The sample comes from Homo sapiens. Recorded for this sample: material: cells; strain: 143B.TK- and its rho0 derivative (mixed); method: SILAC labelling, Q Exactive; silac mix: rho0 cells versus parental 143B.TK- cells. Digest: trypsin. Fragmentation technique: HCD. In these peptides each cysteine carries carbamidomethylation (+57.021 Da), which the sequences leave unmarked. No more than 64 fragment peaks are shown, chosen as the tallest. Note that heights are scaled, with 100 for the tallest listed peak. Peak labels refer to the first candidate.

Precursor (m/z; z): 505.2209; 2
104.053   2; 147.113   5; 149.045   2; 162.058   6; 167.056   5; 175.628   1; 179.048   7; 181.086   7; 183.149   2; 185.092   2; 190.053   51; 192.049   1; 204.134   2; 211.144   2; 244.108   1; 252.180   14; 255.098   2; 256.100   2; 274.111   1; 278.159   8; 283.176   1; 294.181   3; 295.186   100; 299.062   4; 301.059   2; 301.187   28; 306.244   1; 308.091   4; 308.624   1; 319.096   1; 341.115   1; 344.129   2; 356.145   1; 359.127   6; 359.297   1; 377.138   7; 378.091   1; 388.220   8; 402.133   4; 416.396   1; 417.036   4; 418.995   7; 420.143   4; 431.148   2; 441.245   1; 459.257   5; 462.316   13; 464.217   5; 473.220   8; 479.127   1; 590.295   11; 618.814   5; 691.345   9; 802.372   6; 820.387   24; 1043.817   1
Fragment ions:
190.05,b1
301.19,y3
820.39,y8
590.30,y6
691.35,y7
473.22,prec-64^2+
388.22,y4
802.37,y8-18
162.06,a1
147.11,y1
459.26,y5
420.14,b3
402.13,b3-18
104.05,immonium M
255.10,b2-64
204.13,y2
185.09,int. SP
283.18,y3-18
319.10,b2
441.25,y5-18
356.15,b3-64
Sequences that fit:
1. [Acetyl]-M[Oxidation]ETMASPGK 99%
Mods: acetylation on the N-terminus and oxidation on M1; Molecular formula: C40H68N10O16S2; Theoretical neutral mass: 1008.4256 Da; Mass error: +1.6 ppm; Explained intensity: 45%; Cleavages seen: 8 of 8; From protein: Importin subunit alpha-7 (KPNA6, O60684); Position in protein: 1-9; Protein's organism: Homo sapiens; Residues the ladder does not order: none